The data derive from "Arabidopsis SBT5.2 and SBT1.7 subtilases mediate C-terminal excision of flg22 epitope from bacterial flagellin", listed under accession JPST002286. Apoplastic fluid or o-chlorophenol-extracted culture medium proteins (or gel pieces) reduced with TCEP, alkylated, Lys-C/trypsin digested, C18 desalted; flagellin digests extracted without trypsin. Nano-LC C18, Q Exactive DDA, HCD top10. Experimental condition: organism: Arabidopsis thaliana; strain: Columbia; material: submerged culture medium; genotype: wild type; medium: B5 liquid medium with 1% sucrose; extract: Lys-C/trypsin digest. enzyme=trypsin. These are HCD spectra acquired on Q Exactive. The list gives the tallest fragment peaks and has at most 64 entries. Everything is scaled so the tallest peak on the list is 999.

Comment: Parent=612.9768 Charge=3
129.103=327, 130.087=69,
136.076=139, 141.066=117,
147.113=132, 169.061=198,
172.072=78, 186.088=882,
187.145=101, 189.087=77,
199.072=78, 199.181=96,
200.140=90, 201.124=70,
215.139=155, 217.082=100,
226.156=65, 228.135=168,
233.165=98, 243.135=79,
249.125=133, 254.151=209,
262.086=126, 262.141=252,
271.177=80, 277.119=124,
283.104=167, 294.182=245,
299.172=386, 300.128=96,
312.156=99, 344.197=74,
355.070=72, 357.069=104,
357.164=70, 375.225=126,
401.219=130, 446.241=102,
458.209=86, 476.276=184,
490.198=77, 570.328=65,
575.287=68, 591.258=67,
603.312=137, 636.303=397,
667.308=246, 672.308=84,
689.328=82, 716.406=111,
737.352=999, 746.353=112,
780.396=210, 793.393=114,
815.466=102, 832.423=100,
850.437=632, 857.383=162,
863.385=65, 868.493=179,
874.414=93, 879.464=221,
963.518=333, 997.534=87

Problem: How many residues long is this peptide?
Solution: A total of 16 residues.

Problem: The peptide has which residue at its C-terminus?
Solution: K (lysine).

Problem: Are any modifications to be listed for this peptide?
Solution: Yes, it has carbamidomethylation on C12.

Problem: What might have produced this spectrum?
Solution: ANIFENGQLLTC[Carbamidomethyl]TLDK 0.99

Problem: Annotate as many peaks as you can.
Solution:
129.10: y_1-H2O
130.09: y_1-NH3
147.11: y_1
169.06: b_2-NH3
172.07: internal NG
186.09: b_2
187.15: internal LT-CO
200.14: internal NI-CO
215.14: internal LT
228.14: internal NI
249.13: internal FE-CO
262.09: internal TC[Carbamidomethyl]
262.14: y_2
271.18: a_3
277.12: internal FE
299.17: b_3
375.23: y_3
446.24: b_4
476.28: y_4
490.20: internal C[Carbamidomethyl]TLD
575.29: b_5
636.30: y_5
672.31: b_6-NH3
689.33: b_6
737.35: y_6
746.35: b_7
832.42: y_7-H2O
850.44: y_7
857.38: b_8-NH3
874.41: b_8
963.52: y_8

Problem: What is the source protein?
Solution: Xyloglucan endotransglucosylase/hydrolase protein 14 (XTH14, Q9ZSU4, Arabidopsis thaliana), residues 43 to 58.

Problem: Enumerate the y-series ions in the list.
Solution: y1, y2, y3, y4, y5, y6, y7 and y8.

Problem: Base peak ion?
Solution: mz=737.352; ion=y_6; description=the last 6 residues (TCTLDK), charge 1+